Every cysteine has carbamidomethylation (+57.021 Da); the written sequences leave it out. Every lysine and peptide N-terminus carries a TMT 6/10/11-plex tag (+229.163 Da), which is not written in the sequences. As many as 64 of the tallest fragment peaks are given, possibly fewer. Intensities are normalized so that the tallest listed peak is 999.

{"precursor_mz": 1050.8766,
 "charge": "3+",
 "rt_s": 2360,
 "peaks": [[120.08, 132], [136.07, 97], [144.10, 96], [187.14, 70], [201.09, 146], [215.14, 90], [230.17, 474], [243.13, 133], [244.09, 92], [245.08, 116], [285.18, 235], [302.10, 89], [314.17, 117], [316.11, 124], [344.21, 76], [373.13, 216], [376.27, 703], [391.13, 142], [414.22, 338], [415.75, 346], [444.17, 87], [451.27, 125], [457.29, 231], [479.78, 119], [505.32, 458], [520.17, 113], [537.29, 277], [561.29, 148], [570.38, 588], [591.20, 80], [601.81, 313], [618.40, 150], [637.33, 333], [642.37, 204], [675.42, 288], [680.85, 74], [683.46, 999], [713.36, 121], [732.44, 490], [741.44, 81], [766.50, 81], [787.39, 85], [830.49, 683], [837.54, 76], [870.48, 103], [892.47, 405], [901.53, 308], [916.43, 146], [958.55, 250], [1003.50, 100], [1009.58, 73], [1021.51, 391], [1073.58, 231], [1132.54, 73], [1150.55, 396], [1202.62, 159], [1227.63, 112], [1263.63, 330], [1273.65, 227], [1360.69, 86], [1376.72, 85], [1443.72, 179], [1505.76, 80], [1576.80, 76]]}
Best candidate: NILIM(ox)AGDEASTIAEIIEECGGLEK [confident, 99%]
Mods: oxidation on M5
Chemical formula: C129[13C]8H230N30[15N]2O47S2
Matched intensity: 73%
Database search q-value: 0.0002
Precursor neutral mass: 3149.608 Da
Assignments:
376.27: y1
505.32: y2
618.40: y3
675.42: y4
732.44: y5
892.47: y6
1021.51: y7
1150.55: y8
1263.63: y9
1376.72: y10
1505.76: y11
1576.80: y12
344.21: b1
457.29: b2
570.38: b3
683.46: b4
830.49: b5
901.53: b6
958.55: b7
1073.58: b8
1202.62: b9
1273.65: b10
1360.69: b11
1003.50: y7-H2O
1132.54: y8-H2O
766.50: b5-CH4SO
837.54: b6-CH4SO
1009.58: b8-CH4SO
1443.72: b12-H2O
187.14: internal-TI-CO
201.09: internal-EA
215.14: internal-TI
243.13: internal-EI
244.09: internal-AGD
245.08: internal-DE
302.10: internal-GDE
314.17: internal-IAE
316.11: internal-DEA
373.13: internal-AGDE
391.13: internal-M(ox)AGD
230.17: cleaved tag

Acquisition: Proteins were subjected to digestion with trypsin. The method of fragmentation was HCD.